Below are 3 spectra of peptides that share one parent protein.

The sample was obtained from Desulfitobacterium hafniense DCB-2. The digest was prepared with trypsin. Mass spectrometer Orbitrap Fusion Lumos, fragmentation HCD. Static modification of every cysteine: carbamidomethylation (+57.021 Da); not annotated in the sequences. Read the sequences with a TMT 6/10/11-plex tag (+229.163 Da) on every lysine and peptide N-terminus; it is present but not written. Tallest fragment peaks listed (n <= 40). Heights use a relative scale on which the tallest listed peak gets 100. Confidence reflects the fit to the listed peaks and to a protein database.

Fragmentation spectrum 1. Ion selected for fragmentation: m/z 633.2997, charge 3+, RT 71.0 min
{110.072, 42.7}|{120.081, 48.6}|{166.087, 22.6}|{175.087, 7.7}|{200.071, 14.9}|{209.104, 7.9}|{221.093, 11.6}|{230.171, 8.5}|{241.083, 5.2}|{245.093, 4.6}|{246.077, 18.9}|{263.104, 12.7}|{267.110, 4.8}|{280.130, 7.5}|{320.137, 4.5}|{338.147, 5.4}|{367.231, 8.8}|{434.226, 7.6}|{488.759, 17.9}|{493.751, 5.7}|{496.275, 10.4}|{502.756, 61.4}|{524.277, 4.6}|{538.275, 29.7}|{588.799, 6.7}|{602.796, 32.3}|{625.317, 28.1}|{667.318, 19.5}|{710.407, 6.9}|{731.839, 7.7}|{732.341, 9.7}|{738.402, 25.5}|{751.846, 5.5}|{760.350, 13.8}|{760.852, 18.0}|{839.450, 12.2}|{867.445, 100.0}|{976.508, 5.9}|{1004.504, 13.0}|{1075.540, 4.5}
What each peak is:
mz,ion
166.087,y1
280.130,y2
367.231,b1
496.275,b2
625.317,b3
738.402,b4
867.445,b5
434.226,b5^2
1004.504,b6
502.756,b6^2
1075.540,b7
538.275,b7^2
602.796,b8^2
667.318,b9^2
731.839,b10^2
760.350,b11^2
263.104,y2-17
493.751,b6-18^2
710.407,a4
839.450,a5
976.508,a6
209.104,internal-HA
267.110,internal-EH
320.137,internal-EHA-18
338.147,internal-EHA
110.072,immonium H
120.081,immonium F
230.171,whole tag
732.341,b10^2 isotope
760.852,b11^2 isotope
Possible identities:
1. HEELEHAEEEGVNF, confident, 99%

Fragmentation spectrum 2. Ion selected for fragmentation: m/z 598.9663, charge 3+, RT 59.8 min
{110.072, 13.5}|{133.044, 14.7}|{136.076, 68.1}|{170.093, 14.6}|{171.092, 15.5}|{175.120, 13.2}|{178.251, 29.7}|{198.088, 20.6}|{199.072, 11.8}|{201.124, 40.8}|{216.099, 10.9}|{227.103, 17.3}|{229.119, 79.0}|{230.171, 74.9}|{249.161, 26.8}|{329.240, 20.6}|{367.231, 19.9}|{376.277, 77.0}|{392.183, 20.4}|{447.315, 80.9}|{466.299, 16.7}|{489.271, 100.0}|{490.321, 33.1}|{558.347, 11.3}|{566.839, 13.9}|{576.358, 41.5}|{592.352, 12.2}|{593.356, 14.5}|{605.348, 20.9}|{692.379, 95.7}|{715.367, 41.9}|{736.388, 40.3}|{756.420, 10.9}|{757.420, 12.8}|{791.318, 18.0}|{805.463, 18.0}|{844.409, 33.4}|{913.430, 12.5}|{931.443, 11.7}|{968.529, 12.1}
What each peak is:
mz,ion
376.277,y1
447.315,y2
576.358,y3
736.388,y4
329.240,b1
489.271,b2
715.367,b4
844.409,b5
931.443,b6
558.347,y3-18
913.430,b6-18
133.044,immonium C(cam)
230.171,whole tag
Possible identities:
1. VCPQ[+0.9840]ESQCEAK, confident, 98%

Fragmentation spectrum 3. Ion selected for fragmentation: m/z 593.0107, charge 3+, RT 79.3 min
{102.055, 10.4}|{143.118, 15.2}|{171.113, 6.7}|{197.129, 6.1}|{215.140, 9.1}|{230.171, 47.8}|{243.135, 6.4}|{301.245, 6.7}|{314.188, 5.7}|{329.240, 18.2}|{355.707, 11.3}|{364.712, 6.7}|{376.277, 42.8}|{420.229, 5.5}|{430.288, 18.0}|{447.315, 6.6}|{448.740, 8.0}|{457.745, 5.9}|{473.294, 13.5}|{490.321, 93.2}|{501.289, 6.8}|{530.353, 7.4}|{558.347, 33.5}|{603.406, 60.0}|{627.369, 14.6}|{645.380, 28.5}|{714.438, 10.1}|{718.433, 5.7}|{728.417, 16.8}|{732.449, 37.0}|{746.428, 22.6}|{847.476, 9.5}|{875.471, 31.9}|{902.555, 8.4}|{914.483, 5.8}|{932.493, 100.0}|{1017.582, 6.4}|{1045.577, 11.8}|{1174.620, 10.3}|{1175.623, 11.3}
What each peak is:
mz,ion
376.277,y1
490.321,y2
603.406,y3
732.449,y4
902.555,y6
329.240,b1
430.288,b2
558.347,b3
645.380,b4
746.428,b5
875.471,b6
932.493,b7
1045.577,b8
1174.620,b9
473.294,y2-17
714.438,y4-18
627.369,b4-18
728.417,b5-18
914.483,b7-18
301.245,a1
530.353,a3
718.433,a5
847.476,a6
1017.582,a8
143.118,internal-GL-28
171.113,internal-GL
215.140,internal-LE-28
243.135,internal-LE
102.055,immonium E
230.171,whole tag
1175.623,b9 isotope
Possible identities:
1. VTQSTEGLELNK, confident, 99%

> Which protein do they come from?
Glutamate synthase (NADPH), homotetrameric (Dhaf_3501, B8FQ58).

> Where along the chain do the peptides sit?
VCPQESQCEAK (91-101), HEELEHAEEEGVNF (321-334), VTQSTEGLELNK (399-410).

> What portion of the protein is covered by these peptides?
Residue count: 37 covered of 463 total (8%).